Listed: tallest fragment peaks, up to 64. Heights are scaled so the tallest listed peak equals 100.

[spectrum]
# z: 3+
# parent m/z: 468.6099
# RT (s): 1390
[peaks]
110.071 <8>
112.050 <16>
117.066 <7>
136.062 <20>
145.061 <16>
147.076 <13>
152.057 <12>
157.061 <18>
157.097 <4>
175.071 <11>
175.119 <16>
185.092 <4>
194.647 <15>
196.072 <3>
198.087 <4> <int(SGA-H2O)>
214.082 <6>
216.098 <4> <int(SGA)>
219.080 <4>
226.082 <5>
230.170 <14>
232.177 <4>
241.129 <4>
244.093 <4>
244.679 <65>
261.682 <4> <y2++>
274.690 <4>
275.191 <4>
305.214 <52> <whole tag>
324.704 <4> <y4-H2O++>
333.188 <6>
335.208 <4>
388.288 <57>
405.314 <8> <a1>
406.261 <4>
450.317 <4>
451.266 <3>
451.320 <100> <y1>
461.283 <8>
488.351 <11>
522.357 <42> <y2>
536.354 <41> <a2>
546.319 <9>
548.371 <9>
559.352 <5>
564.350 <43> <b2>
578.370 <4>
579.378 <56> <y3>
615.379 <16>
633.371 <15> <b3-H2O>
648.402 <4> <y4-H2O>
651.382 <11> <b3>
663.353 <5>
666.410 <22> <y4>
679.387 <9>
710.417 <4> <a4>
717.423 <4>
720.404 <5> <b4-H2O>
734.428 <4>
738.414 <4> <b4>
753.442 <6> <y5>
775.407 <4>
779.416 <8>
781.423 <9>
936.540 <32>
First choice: K[TMTpro]MSSSGAK[TMTpro]
Assignment confidence: 80%
Lower-ranked matches: [TMTpro]-KMSSSGAK[TMTpro] [10%]
Localization is not certain.
Protein match: 2',3'-cyclic-nucleotide 3'-phosphodiesterase (Cnp, P13233)
Residues: 20-27
Protein's organism: Rattus norvegicus

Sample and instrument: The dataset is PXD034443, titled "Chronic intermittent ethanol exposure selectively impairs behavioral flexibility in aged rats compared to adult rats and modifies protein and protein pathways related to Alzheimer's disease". The sample originates from Rattus norvegicus. Experimental condition: material: hippocampus; time: young adult (8 weeks old at start); extract: phosphopeptide enrichment; tmt mix: ethanol gavage and water gavage rats; fraction: 10. The digestion used trypsin. Mass spectrometer: Q Exactive HF.